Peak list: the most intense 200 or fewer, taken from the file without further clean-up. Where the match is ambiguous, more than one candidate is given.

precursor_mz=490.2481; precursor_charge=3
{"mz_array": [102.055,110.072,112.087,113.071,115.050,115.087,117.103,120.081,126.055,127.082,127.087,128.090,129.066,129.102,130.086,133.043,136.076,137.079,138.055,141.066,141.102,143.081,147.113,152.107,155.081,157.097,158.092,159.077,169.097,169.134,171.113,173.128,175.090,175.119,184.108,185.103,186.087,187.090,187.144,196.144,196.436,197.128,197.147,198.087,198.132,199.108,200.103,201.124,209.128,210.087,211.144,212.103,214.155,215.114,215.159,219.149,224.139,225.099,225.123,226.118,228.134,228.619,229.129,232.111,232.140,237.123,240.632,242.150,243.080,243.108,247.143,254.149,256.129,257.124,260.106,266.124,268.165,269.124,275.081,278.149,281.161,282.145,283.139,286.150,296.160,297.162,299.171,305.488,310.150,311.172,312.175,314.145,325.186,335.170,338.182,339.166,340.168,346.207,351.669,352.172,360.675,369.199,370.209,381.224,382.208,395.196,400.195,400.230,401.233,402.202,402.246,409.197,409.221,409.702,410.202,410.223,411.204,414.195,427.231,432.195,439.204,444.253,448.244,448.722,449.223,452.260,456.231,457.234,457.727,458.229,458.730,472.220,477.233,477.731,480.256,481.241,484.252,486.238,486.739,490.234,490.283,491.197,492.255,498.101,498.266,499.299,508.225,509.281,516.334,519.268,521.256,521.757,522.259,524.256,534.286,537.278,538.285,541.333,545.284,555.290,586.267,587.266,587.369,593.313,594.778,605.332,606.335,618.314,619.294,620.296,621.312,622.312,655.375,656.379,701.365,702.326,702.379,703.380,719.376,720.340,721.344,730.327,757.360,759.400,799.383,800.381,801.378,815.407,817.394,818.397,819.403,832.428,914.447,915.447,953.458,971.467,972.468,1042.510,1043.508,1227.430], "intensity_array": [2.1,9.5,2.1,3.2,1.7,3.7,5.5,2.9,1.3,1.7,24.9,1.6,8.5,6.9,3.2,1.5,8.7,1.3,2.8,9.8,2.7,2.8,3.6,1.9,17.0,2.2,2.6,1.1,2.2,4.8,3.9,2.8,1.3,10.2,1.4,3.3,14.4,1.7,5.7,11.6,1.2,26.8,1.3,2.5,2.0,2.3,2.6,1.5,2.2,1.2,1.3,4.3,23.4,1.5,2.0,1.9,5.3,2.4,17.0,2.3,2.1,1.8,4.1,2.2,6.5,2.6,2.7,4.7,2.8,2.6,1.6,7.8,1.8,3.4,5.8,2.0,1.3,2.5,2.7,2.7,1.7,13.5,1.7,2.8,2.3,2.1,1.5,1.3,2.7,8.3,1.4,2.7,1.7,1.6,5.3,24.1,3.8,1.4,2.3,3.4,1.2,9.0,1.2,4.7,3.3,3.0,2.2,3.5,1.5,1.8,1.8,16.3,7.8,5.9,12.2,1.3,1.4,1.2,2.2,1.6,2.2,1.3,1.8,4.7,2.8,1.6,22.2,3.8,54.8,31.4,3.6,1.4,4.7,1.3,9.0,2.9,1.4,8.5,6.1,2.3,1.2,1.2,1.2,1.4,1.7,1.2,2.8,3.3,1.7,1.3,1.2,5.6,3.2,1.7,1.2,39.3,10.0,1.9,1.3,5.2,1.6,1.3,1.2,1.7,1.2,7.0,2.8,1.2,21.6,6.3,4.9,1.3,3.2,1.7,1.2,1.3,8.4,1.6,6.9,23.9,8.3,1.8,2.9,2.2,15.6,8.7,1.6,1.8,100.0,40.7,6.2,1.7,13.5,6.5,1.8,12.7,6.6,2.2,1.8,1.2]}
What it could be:
- GAQGPPGATGFPGAAGR | 90%
Modifications: none
Chemical formula: C63H97N21O20
Mass error: +0.4 ppm
Intensity explained: 5%
Neutral mass: 1467.722 Da
Order taken from the database: G1-A2, G7-G10, F11-A15
Peaks accounted for: 175.12 (y1), 129.07 (b2), 232.14 (y2), 338.18 (y7²⁺), 229.13 (a3), 257.12 (b3), 481.24 (y11²⁺), 120.08 (imm. F), 286.15 (y3-NH3), 314.15 (b4), 158.09 (y1-NH3), 112.09 (imm. R-NH3), 815.41 (y9-H2O), 215.11 (y2-NH3), 521.26 (y12-NH3²⁺)

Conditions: The analysed material came from Sparus aurata. The sample: material: skin mucus; treatment: hypoxia. enzyme=trypsin. Instrument of acquisition: Q Exactive.